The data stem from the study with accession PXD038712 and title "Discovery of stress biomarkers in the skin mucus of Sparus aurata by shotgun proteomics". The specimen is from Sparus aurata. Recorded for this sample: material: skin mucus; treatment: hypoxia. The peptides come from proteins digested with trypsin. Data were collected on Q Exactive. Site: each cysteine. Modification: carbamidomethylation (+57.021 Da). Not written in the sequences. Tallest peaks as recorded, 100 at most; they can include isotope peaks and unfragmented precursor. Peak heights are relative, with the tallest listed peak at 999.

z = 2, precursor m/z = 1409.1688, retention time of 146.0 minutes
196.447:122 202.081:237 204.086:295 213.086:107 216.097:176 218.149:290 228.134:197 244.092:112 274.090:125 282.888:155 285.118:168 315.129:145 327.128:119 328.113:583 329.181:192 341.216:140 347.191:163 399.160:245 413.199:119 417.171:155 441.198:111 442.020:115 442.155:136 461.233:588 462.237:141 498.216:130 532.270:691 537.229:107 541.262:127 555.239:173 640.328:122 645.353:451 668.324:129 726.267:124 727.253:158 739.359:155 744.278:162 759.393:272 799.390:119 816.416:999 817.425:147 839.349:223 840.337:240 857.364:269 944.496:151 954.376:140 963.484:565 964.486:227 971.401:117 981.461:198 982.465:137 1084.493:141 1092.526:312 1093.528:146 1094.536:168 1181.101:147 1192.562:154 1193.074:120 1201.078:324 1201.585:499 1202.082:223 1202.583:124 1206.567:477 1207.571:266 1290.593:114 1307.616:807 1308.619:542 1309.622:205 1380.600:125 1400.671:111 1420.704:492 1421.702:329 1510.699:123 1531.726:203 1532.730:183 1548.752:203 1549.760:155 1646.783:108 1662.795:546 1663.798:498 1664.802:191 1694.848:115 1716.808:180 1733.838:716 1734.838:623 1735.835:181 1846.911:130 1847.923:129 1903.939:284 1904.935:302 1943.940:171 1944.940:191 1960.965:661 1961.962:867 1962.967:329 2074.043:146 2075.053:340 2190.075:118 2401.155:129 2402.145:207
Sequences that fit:
#1 SNTNPDDLGGLANQLTNEFGNLANEAK (0.99)
Chemical formula: C117H185N35O46
Calculated mass: 2816.3213 Da
Precursor mass error: +0.6 ppm
Explained intensity: 89%
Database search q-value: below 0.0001
Source protein: Talin 1 (TLN1, A0A671YKR0)
Organism: Sparus aurata
Neutral mass: 2816.323 Da
Peak labels:
218.15  y2
347.19  y3
461.23  y4
532.27  y5
645.35  y6
759.39  y7
816.42  y8
963.48  y9
1092.53  y10
1206.57  y11
1307.62  y12
1420.70  y13
1548.75  y14
1662.80  y15
1733.84  y16
1846.91  y17
1903.94  y18
1960.97  y19
2074.04  y20
2401.16  y23
1201.08  y23^2
202.08  b2
417.17  b4
744.28  b7
857.36  b8
971.40  b10
1084.49  b11
1510.70  b15
329.18  y3-H2O
799.39  y8-NH3
1290.59  y12-NH3
1531.73  y14-NH3
1716.81  y16-NH3
1943.94  y19-NH3
1192.56  y23-NH3^2
285.12  b3-H2O
399.16  b4-H2O
726.27  b7-H2O
727.25  b7-NH3
839.35  b8-H2O
840.34  b8-NH3
954.38  b10-NH3
1380.60  b14-NH3
213.09  PD internal
216.10  NT internal
228.13  NL internal
244.09  NE internal
315.13  ANE internal
327.13  NPD internal
328.11  PDD internal
341.22  LGGL internal
441.20  PDDL internal
442.16  NPDD internal
498.22  PDDLG internal
555.24  PDDLGG internal
462.24  y4 iso1
817.43  y8 iso1
964.49  y9 iso1
1093.53  y10 iso1
1094.54  y10 iso2
1193.07  y23-NH3^2 iso1
1201.59  y23^2 iso1
1202.08  y23^2 iso2
1202.58  y23^2 iso3
1207.57  y11 iso1
1308.62  y12 iso1
1309.62  y12 iso2
1421.70  y13 iso1
1532.73  y14-NH3 iso1
1549.76  y14 iso1
1663.80  y15 iso1
1664.80  y15 iso2
1734.84  y16 iso1
1735.84  y16 iso2
1847.92  y17 iso1
1904.94  y18 iso1
1944.94  y19-NH3 iso1
1961.96  y19 iso1
1962.97  y19 iso2
2075.05  y20 iso1
2402.15  y23 iso1